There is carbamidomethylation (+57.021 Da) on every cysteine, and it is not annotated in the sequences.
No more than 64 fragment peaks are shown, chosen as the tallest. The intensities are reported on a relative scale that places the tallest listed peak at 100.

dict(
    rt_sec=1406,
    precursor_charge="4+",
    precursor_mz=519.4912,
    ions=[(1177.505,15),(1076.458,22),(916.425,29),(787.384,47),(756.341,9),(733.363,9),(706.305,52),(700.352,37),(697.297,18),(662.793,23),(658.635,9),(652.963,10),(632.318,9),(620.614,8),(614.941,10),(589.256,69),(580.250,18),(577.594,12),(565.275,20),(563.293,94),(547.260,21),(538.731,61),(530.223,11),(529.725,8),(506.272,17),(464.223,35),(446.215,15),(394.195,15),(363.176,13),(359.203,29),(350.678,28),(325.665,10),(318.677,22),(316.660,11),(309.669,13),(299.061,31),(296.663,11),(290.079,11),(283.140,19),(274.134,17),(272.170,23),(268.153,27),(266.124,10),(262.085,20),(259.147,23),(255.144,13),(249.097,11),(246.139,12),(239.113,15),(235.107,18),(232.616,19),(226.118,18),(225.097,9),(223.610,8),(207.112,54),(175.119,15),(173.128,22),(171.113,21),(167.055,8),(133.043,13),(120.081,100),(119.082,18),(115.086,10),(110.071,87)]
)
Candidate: TPQHTVSFTCESHGFSPR - very high, 99%
Modified residues: only the fixed ones
Molecular formula: C89H131N27O29S
Theoretical neutral mass: 2073.9327 Da
Precursor error: +1.5 ppm
Measured neutral mass: 2073.936 Da
Order not fixed by the main ion series: P2-H4
Assigned peaks: imm F = 120.081, y5 = 563.293, imm H = 110.071, y10++ = 589.256, y9++ = 538.731, internal SF-CO = 207.112, y12++ = 706.305, y7 = 787.384, y6 = 700.352, b4 = 464.223, y3 = 359.203, y8 = 916.425, y6++ = 350.678, y11++ = 662.793, y2 = 272.170, y9 = 1076.458, b5-H2O = 547.260, a2 = 171.113, b5 = 565.275, internal TC = 262.085, b5++ = 283.140, b4++ = 232.616, internal SF = 235.107, internal PQ = 226.118, y12-H2O++ = 697.297, y10-H2O++ = 580.250, y4 = 506.272, b5-H2O++ = 274.134, b4-H2O = 446.215, y7++ = 394.195, internal HT = 239.113, y10 = 1177.505, y1 = 175.119, internal PQH = 363.176, imm C(cam) = 133.043, y2-NH3 = 255.144, internal CE = 290.079, y9-NH3++ = 530.223, internal QH = 266.124, b7-H2O = 733.363, y17+++ = 658.635, internal SH = 225.097, y9-H2O++ = 529.725, b4-H2O++ = 223.610

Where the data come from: Sample from Homo sapiens. Sample details: material: urine; clinical group: healthy; extract: protein fraction (ultrafiltration retentate, digested); fraction: fraction 7-9; method: LC-MS/MS, Q Exactive. Acquired with HCD fragmentation.